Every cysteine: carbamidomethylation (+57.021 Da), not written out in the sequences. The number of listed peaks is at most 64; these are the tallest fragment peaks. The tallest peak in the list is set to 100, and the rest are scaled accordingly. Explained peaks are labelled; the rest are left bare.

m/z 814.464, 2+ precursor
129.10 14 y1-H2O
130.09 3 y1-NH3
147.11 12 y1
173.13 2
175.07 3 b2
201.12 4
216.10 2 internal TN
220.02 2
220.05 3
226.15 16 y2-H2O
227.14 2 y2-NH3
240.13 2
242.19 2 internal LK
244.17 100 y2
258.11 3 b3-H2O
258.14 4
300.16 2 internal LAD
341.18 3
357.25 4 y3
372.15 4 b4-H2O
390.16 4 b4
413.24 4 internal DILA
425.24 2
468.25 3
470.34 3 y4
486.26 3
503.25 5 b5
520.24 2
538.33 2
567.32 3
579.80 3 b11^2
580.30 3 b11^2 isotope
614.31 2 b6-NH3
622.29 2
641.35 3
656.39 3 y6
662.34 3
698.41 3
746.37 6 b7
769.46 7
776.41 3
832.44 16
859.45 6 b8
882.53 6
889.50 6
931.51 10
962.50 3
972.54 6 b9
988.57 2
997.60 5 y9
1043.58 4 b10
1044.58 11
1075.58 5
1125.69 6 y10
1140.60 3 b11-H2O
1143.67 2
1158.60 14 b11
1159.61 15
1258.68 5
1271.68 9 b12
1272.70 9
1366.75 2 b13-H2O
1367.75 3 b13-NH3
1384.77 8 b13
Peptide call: SSTNLKDILADLIPK - firm
Theoretical neutral mass: 1626.9192 Da
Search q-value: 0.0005
Measured neutral mass: 1626.913 Da
Specificity: one end was not made by the enzyme

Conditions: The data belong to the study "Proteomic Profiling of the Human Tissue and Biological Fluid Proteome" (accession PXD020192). Biological source: Homo sapiens. The sample: material: frontal cortex; clinical group: normal. The proteins had been digested by trypsin. Measured on Q Exactive HF (HCD).